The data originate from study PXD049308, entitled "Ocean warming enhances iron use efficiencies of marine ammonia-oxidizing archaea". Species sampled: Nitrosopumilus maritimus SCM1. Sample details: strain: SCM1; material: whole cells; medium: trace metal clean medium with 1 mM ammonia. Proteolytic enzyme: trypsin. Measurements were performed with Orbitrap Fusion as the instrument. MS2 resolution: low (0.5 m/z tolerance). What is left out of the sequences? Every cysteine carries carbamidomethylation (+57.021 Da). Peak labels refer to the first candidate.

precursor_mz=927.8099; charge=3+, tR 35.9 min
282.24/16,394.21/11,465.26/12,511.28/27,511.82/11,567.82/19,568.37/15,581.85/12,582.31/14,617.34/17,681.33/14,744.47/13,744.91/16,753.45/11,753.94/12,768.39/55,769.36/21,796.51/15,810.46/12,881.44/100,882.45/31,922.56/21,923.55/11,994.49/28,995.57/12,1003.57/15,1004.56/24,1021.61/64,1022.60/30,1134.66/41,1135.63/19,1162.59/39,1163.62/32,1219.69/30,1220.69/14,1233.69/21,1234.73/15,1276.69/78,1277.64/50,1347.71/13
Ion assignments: 881.44 is y8; 1276.69 is y13; 1021.61 is b10; 768.39 is y7; 1277.64 is y13 13C; 1134.66 is b11; 1162.59 is y11; 1163.62 is y11 13C; 882.45 is y8 13C; 1022.60 is b10 13C; 1219.69 is y12; 994.49 is y9; 511.28 is b10^2; 1004.56 is b10-17; 922.56 is b9; 769.36 is y7 13C; 1233.69 is b12; 1135.63 is b11 13C; 567.82 is b11^2; 1003.57 is b10-18; 1234.73 is b12 13C; 681.33 is y6; 1220.69 is y12 13C; 744.47 is b15-18^2; 1347.71 is y14; 810.46 is b17^2; 995.57 is y9 13C; 581.85 is y11^2; 465.26 is y4; 753.45 is b15^2; 394.21 is y3; 923.55 is b9 13C
Likeliest peptide: QPLPSNGDLVIVSNAGGPAIISTDACSK (confident, 99%)
Molecular formula: C118H197N33O42S; Precursor mass error: +2.3 ppm; Matched intensity: 89%; Bond coverage: 14 of 27; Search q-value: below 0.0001